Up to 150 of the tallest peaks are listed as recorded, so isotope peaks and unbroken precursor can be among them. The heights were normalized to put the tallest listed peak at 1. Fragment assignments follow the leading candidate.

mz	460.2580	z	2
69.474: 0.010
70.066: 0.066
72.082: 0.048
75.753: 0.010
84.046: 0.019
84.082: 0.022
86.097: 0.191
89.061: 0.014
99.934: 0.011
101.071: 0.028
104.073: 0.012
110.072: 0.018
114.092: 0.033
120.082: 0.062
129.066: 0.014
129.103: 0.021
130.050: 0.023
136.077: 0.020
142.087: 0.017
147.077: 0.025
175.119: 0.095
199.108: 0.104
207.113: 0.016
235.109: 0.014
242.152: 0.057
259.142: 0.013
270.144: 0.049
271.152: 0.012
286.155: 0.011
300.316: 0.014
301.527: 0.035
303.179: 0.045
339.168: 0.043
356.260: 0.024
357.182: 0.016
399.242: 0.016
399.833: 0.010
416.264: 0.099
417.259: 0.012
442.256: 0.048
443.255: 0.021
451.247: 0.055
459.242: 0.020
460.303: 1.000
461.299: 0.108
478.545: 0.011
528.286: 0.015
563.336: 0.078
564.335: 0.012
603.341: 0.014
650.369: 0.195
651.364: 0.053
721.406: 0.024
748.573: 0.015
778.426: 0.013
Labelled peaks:
175.119 → y1
303.179 → y2
416.264 → y3
563.336 → y4
650.369 → y5
721.406 → y6
778.426 → y7
142.087 → b1
199.108 → b2
270.144 → b3
357.182 → b4
286.155 → y2-NH3
399.242 → y3-NH3
339.168 → b4-H2O
114.092 → a1
242.152 → a3
451.247 → p-H2O^2+
129.066 → int GA
207.113 → int SF-CO
235.109 → int SF
84.046 → Q-NH3 immonium
86.097 → L/I immonium
101.071 → Q immonium
120.082 → F immonium
564.335 → y4 isotope
Peptide matches:
1) (+27.99)-IGASFLQR: 0.90
Molecular formula: C41H66N12O12
Theoretical neutral mass: 918.4923 Da
Precursor mass error: +9.9 ppm
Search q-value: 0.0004
Stretches of unproven order: none

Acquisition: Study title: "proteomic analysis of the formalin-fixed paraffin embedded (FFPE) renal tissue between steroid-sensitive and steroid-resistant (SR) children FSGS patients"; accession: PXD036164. Origin (species): Homo sapiens. Recorded for this sample: material: kidney biopsy, formalin-fixed paraffin-embedded; clinical group: focal segmental glomerulosclerosis (children). The proteins were cleaved with trypsin. Mass spectrometer: Q Exactive HF. Fragmentation method: HCD.